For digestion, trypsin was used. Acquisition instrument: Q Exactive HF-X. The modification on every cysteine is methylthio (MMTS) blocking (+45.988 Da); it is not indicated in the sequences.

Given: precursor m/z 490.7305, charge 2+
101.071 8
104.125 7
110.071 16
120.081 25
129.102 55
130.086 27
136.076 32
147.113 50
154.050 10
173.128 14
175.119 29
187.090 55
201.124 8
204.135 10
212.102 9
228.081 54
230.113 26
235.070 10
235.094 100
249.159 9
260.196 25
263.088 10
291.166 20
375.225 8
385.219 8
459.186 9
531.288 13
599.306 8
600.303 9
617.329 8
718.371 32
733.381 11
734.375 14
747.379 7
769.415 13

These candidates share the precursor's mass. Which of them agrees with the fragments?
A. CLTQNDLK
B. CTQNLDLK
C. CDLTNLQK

CLTQNDLK, labeled A. The b and y ion matches total 6 for A, 3 for B and 1 for C.

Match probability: 0.99
Ion assignments: y1 (147.11), y2 (260.20), y3 (375.23), y5 (617.33), y6 (718.37), b2 (263.09), y1-H2O (129.10), y1-NH3 (130.09), y5-H2O (599.31), y5-NH3 (600.30), a2 (235.09), int. TQND (459.19), imm(Q) (101.07)